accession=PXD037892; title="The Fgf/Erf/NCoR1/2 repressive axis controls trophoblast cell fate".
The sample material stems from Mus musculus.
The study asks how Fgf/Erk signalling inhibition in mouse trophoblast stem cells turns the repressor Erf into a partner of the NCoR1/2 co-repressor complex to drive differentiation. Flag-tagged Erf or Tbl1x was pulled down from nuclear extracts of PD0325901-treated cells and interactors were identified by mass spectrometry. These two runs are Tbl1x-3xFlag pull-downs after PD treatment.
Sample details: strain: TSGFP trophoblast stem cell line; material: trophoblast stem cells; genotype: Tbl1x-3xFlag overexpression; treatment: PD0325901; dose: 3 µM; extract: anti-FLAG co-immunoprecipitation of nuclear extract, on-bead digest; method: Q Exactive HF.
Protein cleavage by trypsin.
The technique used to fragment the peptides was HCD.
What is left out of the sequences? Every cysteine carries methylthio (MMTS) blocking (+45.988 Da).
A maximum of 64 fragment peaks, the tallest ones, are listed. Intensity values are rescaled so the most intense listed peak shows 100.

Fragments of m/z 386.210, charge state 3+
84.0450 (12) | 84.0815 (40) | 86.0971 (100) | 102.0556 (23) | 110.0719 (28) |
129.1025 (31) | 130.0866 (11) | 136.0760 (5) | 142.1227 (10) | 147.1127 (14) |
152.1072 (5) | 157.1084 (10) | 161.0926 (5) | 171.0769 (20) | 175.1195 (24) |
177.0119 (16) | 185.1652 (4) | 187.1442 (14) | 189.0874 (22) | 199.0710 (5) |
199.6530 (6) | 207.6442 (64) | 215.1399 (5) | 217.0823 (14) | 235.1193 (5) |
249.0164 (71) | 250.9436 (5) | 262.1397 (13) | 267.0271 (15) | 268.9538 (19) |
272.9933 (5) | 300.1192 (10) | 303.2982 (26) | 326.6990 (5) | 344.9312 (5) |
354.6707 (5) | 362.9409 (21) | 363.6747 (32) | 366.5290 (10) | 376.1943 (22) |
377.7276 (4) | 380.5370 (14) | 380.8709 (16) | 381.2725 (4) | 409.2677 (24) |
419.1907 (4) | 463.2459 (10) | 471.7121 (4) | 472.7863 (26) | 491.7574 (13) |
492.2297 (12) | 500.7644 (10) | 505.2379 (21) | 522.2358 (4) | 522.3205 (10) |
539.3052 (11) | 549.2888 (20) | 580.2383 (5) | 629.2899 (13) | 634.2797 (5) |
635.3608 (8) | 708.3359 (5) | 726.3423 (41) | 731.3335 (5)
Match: RRLPEESGGR (prob. 99%)
Elemental formula: C46H81N19O16 | Cleavages seen: 8 of 9 | Source protein: RNA-binding protein 15 (Rbm15, Q0VBL3) | Protein's organism: Mus musculus | Measured neutral mass: 1155.608 Da
Identified fragments:
84.0450 (12) imm E-H2O | 84.0815 (40) n/a | 86.0971 (100) imm L/I | 102.0556 (23) imm E | 110.0719 (28) n/a |
129.1025 (31) n/a | 130.0866 (11) n/a | 136.0760 (5) n/a | 142.1227 (10) n/a | 147.1127 (14) n/a |
152.1072 (5) n/a | 157.1084 (10) b2++ | 161.0926 (5) n/a | 171.0769 (20) n/a | 175.1195 (24) y1+ |
177.0119 (16) n/a | 185.1652 (4) n/a | 187.1442 (14) n/a | 189.0874 (22) n/a | 199.0710 (5) n/a |
199.6530 (6) n/a | 207.6442 (64) n/a | 215.1399 (5) n/a | 217.0823 (14) n/a | 235.1193 (5) n/a |
249.0164 (71) n/a | 250.9436 (5) n/a | 262.1397 (13) n/a | 267.0271 (15) n/a | 268.9538 (19) n/a |
272.9933 (5) n/a | 300.1192 (10) n/a | 303.2982 (26) n/a | 326.6990 (5) b5++ | 344.9312 (5) n/a |
354.6707 (5) n/a | 362.9409 (21) n/a | 363.6747 (32) n/a | 366.5290 (10) n/a | 376.1943 (22) y4+ |
377.7276 (4) n/a | 380.5370 (14) parent-NH3+++ | 380.8709 (16) parent-NH3+++ iso1 | 381.2725 (4) n/a | 409.2677 (24) b3-NH3+ |
419.1907 (4) n/a | 463.2459 (10) b8++ | 471.7121 (4) n/a | 472.7863 (26) n/a | 491.7574 (13) b9++ |
492.2297 (12) n/a | 500.7644 (10) y9++ | 505.2379 (21) y5+ | 522.2358 (4) n/a | 522.3205 (10) n/a |
539.3052 (11) n/a | 549.2888 (20) n/a | 580.2383 (5) n/a | 629.2899 (13) n/a | 634.2797 (5) y6+ |
635.3608 (8) b5-NH3+ | 708.3359 (5) n/a | 726.3423 (41) n/a | 731.3335 (5) y7+